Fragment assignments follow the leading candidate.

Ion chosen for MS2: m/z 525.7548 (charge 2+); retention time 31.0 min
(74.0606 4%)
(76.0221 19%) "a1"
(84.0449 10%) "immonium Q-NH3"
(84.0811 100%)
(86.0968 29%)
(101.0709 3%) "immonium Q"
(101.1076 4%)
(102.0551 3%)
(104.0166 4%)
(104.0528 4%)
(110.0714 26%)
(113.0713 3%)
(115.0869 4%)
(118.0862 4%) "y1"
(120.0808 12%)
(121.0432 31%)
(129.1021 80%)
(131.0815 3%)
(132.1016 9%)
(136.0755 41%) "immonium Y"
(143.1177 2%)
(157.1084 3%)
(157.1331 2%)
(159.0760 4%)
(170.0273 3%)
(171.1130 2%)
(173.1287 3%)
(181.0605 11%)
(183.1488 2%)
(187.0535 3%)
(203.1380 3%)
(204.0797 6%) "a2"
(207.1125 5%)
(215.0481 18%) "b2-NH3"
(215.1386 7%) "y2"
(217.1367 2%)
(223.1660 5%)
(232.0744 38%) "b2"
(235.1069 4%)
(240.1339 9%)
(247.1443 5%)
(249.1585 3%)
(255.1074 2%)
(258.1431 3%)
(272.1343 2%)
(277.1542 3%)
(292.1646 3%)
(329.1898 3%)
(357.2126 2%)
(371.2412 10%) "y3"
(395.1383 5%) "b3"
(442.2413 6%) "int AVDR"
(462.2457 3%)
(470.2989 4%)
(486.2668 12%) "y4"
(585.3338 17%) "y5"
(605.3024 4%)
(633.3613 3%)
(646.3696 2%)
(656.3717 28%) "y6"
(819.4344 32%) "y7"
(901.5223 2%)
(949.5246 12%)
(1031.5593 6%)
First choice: CQYAVDRPV
P(correct): 99%
PTMs: none
Theoretical neutral mass: 1049.4964 Da
Mass error: -1.3 ppm
Explained intensity: 37%
Bonds covered: 7 of 8
Protein match: Pituitary homeobox 2 (PITX2, Q99697)
Position in protein: 309-317
Taxon: Homo sapiens
Residues whose order the peaks leave open: C1-Q2

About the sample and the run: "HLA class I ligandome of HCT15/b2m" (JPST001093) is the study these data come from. Taxon: Homo sapiens. Peptides analyzed as is, no protease digest. The data come from Q Exactive.